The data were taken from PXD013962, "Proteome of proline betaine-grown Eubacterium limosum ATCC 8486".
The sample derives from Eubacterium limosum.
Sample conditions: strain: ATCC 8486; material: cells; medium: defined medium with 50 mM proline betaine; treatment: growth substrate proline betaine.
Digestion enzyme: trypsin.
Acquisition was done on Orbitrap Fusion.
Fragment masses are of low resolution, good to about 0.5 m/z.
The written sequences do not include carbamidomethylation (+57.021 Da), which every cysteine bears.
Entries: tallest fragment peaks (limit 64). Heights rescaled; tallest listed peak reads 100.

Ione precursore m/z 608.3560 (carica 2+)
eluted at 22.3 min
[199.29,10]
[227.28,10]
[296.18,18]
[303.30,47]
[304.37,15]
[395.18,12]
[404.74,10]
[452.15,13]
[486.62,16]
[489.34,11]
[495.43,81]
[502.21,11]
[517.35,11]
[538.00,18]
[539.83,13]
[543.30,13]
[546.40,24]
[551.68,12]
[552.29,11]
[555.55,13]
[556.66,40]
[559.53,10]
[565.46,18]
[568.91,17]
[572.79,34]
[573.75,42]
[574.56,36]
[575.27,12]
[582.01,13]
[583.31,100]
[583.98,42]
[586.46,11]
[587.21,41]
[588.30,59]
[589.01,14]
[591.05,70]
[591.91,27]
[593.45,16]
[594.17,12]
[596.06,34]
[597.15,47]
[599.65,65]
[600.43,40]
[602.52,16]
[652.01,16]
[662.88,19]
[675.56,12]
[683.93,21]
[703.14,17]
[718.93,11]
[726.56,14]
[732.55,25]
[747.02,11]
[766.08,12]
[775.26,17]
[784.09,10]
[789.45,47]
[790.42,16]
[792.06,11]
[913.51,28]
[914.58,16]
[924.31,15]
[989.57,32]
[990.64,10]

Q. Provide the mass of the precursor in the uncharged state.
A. 1214.697 Da, obtained as 2 × (m/z − 1.00728).

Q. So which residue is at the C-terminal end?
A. It is arginine (R).

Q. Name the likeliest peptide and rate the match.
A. ILSIGSVQDKR (confidence 0.99)

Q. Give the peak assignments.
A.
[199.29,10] a2
[227.28,10] b2
[296.18,18] b3-H2O
[303.30,47] y2
[304.37,15] ?
[395.18,12] ?
[404.74,10] ?
[452.15,13] ?
[486.62,16] ?
[489.34,11] ?
[495.43,81] y9^2
[502.21,11] ?
[517.35,11] ?
[538.00,18] ?
[539.83,13] ?
[543.30,13] ?
[546.40,24] y4
[551.68,12] ?
[552.29,11] ?
[555.55,13] ?
[556.66,40] ?
[559.53,10] ?
[565.46,18] ?
[568.91,17] ?
[572.79,34] ?
[573.75,42] ?
[574.56,36] ?
[575.27,12] ?
[582.01,13] ?
[583.31,100] ?
[583.98,42] ?
[586.46,11] ?
[587.21,41] ?
[588.30,59] ?
[589.01,14] ?
[591.05,70] ?
[591.91,27] ?
[593.45,16] ?
[594.17,12] ?
[596.06,34] ?
[597.15,47] ?
[599.65,65] precursor-H2O^2
[600.43,40] ?
[602.52,16] ?
[652.01,16] ?
[662.88,19] ?
[675.56,12] ?
[683.93,21] ?
[703.14,17] ?
[718.93,11] ?
[726.56,14] ?
[732.55,25] y6
[747.02,11] ?
[766.08,12] ?
[775.26,17] ?
[784.09,10] ?
[789.45,47] y7
[790.42,16] y7 isotope
[792.06,11] ?
[913.51,28] b9
[914.58,16] b9 isotope
[924.31,15] ?
[989.57,32] y9
[990.64,10] y9 isotope

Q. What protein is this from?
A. Chorismate synthase (aroC, A0ABT5UR36), residues 158 to 168.

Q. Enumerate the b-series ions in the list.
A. b2 and b9.

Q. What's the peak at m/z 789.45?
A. Peak m/z 789.45 -> y7: the last 7 residues (GSVQDKR), charge 1+.

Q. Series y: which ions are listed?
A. y2, y4, y6, y7 and y9.